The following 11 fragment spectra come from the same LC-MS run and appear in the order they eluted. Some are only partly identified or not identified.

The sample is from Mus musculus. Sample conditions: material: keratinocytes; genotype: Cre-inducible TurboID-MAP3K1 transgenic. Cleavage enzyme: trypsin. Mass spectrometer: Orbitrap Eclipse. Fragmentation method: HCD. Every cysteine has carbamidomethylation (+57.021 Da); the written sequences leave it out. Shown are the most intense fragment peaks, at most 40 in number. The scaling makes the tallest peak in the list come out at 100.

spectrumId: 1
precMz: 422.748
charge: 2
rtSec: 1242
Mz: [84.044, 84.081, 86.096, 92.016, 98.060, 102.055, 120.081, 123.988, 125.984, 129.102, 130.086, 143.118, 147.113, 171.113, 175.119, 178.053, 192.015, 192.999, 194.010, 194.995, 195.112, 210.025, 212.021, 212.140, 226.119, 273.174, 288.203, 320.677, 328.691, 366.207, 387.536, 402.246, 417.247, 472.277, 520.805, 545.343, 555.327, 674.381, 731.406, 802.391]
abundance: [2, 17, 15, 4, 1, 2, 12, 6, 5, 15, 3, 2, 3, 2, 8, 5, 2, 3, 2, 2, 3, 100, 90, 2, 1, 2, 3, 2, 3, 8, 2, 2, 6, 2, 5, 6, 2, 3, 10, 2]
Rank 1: LGEKLER 0.95
Interpreted peaks: {"84.044": "imm E-H2O", "84.081": "imm K-NH3", "86.096": "imm L/I", "102.055": "imm E", "143.118": "a2+", "171.113": "b2+", "175.119": "y1+", "273.174": "y4++", "328.691": "y5-H2O++", "366.207": "y6++", "417.247": "y3+", "545.343": "y4+", "674.381": "y5+", "731.406": "y6+"}

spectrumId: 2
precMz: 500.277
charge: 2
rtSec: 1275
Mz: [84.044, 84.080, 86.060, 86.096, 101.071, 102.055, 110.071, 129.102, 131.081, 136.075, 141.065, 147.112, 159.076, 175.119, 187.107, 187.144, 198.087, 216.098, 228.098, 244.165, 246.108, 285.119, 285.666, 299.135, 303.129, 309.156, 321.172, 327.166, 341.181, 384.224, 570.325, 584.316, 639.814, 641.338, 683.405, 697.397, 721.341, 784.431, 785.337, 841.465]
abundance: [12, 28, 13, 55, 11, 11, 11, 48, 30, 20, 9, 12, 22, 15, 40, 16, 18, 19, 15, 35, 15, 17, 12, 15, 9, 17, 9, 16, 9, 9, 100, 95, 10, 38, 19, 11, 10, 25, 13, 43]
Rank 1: ASGTLPTQPK 0.99
Interpreted peaks: {"84.044": "imm Q-NH3", "84.080": "imm K-NH3", "86.096": "imm L/I", "101.071": "imm Q", "129.102": "y1-H2O+", "131.081": "a2+", "141.065": "b2-H2O+", "147.112": "y1+", "159.076": "b2+", "198.087": "b3-H2O+", "216.098": "b3+", "228.098": "internal-SGT-H2O", "244.165": "y2+", "246.108": "internal-SGT", "285.666": "y5++", "299.135": "b4-H2O+", "309.156": "internal-PTQ-H2O", "327.166": "internal-PTQ", "570.325": "y5+", "683.405": "y6+"}

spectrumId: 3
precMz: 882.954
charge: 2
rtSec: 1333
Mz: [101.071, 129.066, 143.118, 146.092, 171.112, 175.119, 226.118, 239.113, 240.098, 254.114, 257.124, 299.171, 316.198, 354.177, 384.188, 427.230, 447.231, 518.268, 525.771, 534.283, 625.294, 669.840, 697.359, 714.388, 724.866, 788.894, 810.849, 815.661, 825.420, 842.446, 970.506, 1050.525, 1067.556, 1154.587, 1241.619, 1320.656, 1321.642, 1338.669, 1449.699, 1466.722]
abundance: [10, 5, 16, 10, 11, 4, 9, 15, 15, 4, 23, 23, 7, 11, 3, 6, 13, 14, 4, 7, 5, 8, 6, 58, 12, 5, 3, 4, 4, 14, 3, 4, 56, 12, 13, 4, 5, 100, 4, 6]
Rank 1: AVQQPSSPQQPVAGSQR 0.99
Interpreted peaks: {"101.071": "imm Q", "129.066": "internal-AG", "143.118": "a2+", "171.112": "b2+", "175.119": "y1+", "226.118": "internal-QP", "257.124": "internal-QQ", "299.171": "b3+", "354.177": "internal-QQP", "427.230": "b4+", "447.231": "y4+", "518.268": "y5+", "525.771": "y10-NH3++", "534.283": "y10++", "625.294": "internal-PSSPQQ", "669.840": "y13++", "697.359": "y7-NH3+", "714.388": "y7+", "724.866": "y14-H2O++", "788.894": "y15-H2O++", "825.420": "y8-NH3+", "842.446": "y8+", "970.506": "y9+", "1050.525": "y10-NH3+", "1067.556": "y10+", "1154.587": "y11+", "1241.619": "y12+", "1320.656": "y13-H2O+", "1321.642": "y13-NH3+", "1338.669": "y13+", "1449.699": "y14-NH3+", "1466.722": "y14+"}

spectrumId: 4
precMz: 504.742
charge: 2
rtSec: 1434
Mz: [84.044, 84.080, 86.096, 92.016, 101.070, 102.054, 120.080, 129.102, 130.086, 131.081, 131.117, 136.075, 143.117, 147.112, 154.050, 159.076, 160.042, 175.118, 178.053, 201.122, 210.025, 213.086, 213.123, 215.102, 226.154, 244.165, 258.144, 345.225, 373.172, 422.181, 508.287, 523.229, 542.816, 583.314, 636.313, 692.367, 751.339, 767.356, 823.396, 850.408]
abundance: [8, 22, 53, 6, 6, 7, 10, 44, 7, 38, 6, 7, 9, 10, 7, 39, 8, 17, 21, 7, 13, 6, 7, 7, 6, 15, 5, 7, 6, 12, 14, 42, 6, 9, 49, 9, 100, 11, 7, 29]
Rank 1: SAVDLTCSR 0.99
Interpreted peaks: {"86.096": "imm L/I", "131.081": "a2+", "159.076": "b2+", "175.118": "y1+", "215.102": "internal-VD", "258.144": "b3+", "373.172": "b4+", "422.181": "y3+", "523.229": "y4+", "636.313": "y5+", "751.339": "y6+", "850.408": "y7+"}

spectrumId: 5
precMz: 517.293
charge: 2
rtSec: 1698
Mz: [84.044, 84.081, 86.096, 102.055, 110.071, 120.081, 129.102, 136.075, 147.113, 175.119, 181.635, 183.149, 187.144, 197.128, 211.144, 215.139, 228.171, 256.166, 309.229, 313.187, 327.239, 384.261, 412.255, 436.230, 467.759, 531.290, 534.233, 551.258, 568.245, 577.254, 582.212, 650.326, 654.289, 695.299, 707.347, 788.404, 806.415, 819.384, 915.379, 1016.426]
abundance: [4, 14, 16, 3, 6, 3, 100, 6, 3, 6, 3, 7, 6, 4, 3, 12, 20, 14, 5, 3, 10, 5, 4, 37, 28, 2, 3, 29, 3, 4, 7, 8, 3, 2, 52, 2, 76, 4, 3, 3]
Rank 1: KLNLEFNR 0.75
Interpreted peaks: {"84.044": "imm E-H2O", "84.081": "imm K-NH3", "86.096": "imm L/I", "102.055": "imm E", "120.081": "imm F", "175.119": "y1+", "436.230": "y3+"}

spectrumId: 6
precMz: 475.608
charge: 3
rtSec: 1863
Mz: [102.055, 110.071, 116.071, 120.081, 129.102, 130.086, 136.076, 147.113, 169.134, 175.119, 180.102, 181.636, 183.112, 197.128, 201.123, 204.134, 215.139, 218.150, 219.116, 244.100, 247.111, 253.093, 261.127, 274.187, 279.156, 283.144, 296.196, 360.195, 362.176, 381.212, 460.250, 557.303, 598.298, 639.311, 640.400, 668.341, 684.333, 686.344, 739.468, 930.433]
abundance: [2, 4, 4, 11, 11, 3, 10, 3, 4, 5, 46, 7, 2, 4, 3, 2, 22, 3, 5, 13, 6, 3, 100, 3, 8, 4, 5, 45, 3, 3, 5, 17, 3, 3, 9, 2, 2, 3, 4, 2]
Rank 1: KPTVTIVEPGEVR 0.90
Interpreted peaks: {"102.055": "imm E", "175.119": "y1+", "274.187": "y2+", "279.156": "y5++", "460.250": "y4+", "557.303": "y5+", "640.400": "b6+", "668.341": "y6-H2O+", "686.344": "y6+", "739.468": "b7+"}

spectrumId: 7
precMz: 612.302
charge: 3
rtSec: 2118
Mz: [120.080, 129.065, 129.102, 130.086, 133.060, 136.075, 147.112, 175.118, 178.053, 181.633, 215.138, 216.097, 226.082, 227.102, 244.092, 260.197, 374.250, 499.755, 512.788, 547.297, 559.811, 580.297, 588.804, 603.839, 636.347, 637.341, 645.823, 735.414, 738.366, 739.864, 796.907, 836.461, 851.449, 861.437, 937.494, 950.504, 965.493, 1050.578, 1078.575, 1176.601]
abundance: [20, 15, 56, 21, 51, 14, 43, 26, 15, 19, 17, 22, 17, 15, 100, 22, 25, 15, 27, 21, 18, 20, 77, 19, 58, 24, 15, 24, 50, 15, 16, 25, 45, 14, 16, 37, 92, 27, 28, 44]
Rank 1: QDLQTLQQDEFLNSR 0.90
Interpreted peaks: {"120.080": "imm F", "175.118": "y1+", "216.097": "a2+", "226.082": "b2-H2O+", "244.092": "b2+", "636.347": "y5+", "739.864": "y12++"}

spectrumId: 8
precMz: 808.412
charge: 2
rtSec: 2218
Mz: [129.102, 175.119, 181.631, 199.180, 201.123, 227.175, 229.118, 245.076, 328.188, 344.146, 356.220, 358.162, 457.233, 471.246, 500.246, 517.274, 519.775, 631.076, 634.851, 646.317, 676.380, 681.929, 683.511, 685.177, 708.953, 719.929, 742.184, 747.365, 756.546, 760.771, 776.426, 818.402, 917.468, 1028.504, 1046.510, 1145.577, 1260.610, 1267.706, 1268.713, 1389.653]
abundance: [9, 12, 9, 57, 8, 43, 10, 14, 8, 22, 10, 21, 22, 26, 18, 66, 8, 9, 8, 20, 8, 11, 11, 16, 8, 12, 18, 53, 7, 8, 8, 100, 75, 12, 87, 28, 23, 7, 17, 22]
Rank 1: LLEDVEVATEPTGSR 0.99
Interpreted peaks: {"175.119": "y1+", "199.180": "a2+", "201.123": "internal-VE-CO", "227.175": "b2+", "229.118": "internal-VE", "245.076": "internal-ED", "328.188": "internal-VEV", "344.146": "internal-EDV", "356.220": "b3+", "358.162": "internal-LED", "457.233": "internal-LEDV", "471.246": "b4+", "500.246": "y5-NH3+", "517.274": "y5+", "646.317": "y6+", "747.365": "y7+", "818.402": "y8+", "917.468": "y9+", "1028.504": "y10-H2O+", "1046.510": "y10+", "1145.577": "y11+", "1260.610": "y12+", "1389.653": "y13+"}

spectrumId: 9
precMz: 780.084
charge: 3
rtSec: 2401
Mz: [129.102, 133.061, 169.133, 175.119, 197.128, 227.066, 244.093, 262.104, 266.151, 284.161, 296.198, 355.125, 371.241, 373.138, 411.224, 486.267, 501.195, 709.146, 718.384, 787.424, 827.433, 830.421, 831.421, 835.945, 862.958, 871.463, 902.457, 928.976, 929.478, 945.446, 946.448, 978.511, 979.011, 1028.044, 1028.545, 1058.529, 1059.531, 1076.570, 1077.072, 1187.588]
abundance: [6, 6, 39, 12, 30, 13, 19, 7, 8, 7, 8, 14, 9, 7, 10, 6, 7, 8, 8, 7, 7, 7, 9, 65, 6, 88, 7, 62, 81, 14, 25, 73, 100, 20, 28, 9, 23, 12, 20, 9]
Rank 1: VSPVVDAPAQESSREQALSVLR 0.90
Interpreted peaks: {"169.133": "internal-PV-CO", "175.119": "y1+", "197.128": "internal-PV", "266.151": "b3-H2O+", "284.161": "b3+", "296.198": "internal-PVV", "411.224": "internal-PVVD", "787.424": "y14++", "827.433": "y15-NH3++", "835.945": "y15++", "871.463": "y16++", "928.976": "y17++", "929.478": "y17++ isotope", "978.511": "y18++", "979.011": "y18++ isotope", "1028.044": "y19++", "1028.545": "y19++ isotope", "1076.570": "y20++", "1077.072": "y20++ isotope"}

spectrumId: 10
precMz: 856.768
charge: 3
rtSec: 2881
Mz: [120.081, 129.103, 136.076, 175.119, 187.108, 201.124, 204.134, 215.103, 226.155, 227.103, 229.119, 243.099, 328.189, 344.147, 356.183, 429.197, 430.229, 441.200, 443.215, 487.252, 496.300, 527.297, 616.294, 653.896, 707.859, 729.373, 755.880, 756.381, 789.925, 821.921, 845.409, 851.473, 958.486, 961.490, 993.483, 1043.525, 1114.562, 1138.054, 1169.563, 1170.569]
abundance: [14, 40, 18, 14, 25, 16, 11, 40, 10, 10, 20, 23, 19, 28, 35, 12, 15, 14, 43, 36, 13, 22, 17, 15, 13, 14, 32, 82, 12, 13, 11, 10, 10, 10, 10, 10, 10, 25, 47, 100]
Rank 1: [+42.0106]-AELVQGQSAPVGM[+15.9949]KAEGFVDALHR 0.90
Interpreted peaks: {"120.081": "imm F", "175.119": "y1+", "215.103": "a2+", "243.099": "b2+", "328.189": "a3+", "356.183": "b3+", "496.300": "y4+", "789.925": "y15-CH4SO++", "821.921": "y15++", "1043.525": "y9+", "1114.562": "y10+"}
Apparently also in the isolation window: VDIDVPDLDIEGPEGK (2+, m/z 855.92): y2+ 204.134, y4+ 430.229, b4+ 443.215, y5+ 487.252, y6+ 616.294, y7+ 729.373, y11+ 1169.563

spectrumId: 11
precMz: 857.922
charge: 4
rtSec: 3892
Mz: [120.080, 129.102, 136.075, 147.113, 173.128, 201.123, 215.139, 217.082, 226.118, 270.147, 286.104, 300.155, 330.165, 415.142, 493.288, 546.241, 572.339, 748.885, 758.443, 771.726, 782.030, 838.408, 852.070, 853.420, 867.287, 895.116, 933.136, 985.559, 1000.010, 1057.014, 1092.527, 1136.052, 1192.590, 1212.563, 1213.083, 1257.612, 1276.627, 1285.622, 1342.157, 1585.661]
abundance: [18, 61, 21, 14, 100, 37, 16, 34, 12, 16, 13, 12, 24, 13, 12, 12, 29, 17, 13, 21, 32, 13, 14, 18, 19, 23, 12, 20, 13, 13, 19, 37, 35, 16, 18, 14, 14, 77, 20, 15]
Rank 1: SLSESELIGELSADFDRSTYQDKPSTPAEKK 0.90
Interpreted peaks: {"120.080": "imm F", "129.102": "y1-H2O+", "136.075": "imm Y", "147.113": "y1+", "173.128": "a2+", "201.123": "b2+", "217.082": "internal-SE", "270.147": "b3-H2O+", "300.155": "internal-IGE", "330.165": "internal-LSE", "493.288": "y9++", "572.339": "y5+", "838.408": "y22+++", "853.420": "precursor-H2O++++", "895.116": "y24+++", "985.559": "y9+", "1057.014": "y18++", "1092.527": "y19++", "1136.052": "y20++", "1192.590": "y21++", "1285.622": "y23++", "1342.157": "y24++"}